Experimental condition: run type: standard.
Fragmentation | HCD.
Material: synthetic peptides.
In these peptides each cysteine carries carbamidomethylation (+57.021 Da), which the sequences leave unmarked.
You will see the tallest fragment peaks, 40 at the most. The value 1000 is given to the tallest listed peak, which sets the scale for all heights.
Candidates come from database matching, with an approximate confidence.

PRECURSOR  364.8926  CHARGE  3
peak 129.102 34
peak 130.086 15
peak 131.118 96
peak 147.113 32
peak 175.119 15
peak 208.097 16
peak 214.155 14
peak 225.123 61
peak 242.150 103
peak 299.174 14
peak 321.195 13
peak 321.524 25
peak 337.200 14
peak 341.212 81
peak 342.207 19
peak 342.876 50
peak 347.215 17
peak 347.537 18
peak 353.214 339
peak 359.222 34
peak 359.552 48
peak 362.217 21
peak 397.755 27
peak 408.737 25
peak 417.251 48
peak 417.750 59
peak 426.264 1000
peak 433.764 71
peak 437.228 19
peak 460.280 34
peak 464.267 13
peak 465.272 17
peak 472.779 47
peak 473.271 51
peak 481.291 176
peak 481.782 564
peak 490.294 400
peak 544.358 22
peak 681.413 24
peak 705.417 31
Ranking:
* LQGLHRLQK (0.99)
Modified residues: none
Chemical formula: C48H85N17O12
Calculated mass: 1091.6564 Da
Observed mass: 1091.656 Da
Assigned peaks: 147.113 is y1 | 544.358 is y4 | 681.413 is y5 | 341.212 is y5++ | 397.755 is y6++ | 426.264 is y7++ | 490.294 is y8++ | 242.150 is b2 | 299.174 is b3 | 705.417 is b6 | 353.214 is b6++ | 129.102 is y1-H2O | 130.086 is y1-NH3 | 417.750 is y7-NH3++ | 481.782 is y8-NH3++ | 225.123 is b2-NH3 | 465.272 is b8-NH3++ | 214.155 is a2 | 359.222 is prec-NH3+++